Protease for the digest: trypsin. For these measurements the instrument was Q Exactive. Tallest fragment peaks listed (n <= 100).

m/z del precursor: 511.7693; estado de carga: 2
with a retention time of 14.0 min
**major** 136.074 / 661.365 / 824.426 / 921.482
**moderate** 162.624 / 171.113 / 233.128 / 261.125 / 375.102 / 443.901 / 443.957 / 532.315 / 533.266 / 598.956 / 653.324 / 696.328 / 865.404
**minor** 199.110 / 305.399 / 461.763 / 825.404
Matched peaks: 532.315 is y4; 661.365 is y5; 824.426 is y6; 921.482 is y7; 199.110 is b2; 171.113 is a2; 233.128 is int(PY-28); 261.125 is int(PY); 136.074 is Y immonium
Candidates:
* TPYEQTRK - very high, 99%
Formula: C44H71N13O15
Calculated monoisotopic mass: 1021.5193 Da
Precursor mass error: +4.7 ppm
Share of listed intensity explained: 77%
Backbone bonds with an ion: 4 of 7
Stretches of unproven order: Q5-K8